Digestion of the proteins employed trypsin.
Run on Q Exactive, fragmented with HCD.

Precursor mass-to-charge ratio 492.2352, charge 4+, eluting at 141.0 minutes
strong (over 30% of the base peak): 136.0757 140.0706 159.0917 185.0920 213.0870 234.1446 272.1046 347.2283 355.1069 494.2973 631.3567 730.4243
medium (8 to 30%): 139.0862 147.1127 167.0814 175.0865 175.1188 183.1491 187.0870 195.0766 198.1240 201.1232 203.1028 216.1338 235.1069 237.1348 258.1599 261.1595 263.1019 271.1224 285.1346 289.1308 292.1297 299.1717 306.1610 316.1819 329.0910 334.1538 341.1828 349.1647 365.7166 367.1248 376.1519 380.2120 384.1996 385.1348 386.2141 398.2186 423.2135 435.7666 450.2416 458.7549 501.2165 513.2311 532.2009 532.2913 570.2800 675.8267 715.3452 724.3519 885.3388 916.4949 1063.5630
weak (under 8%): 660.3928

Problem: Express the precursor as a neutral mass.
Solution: That works out to 1964.912 Da: (m/z − 1.00728) × 4.

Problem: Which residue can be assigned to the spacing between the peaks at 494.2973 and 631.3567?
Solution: That is a gap of 137.0594, so it matches histidine (H) (residue mass 137.0589).

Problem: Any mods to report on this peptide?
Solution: Yes, specifically carbamidomethylation on C3.

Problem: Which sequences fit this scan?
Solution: {"ETC(+57.02)KPDGDFWVHFISK": "confident, 99%"}

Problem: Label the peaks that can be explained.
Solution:
ion	m/z
y1	147.1127
immonium W	159.0917
internal IS	201.1232
a2	203.1028
b2-H2O	213.0870
y2-H2O	216.1338
y2	234.1446
internal DF-CO	235.1069
internal VH	237.1348
internal FI	261.1595
internal DF	263.1019
internal HF	285.1346
internal C(+57.02)K	289.1308
internal FW-CO	306.1610
y5++	316.1819
internal FW	334.1538
internal KPD	341.1828
y3	347.2283
y6++	365.7166
internal VHF	384.1996
internal PDGD	385.1348
internal HFI	398.2186
internal WVH	423.2135
y7-NH3++	450.2416
y7++	458.7549
y4	494.2973
b4-H2O	501.2165
internal PDGDF	532.2009
y8++	532.2913
internal FWVH	570.2800
y5	631.3567
y11++	675.8267
y12-H2O++	715.3452
y12++	724.3519
y6	730.4243
b8-H2O	885.3388
y7	916.4949
y8	1063.5630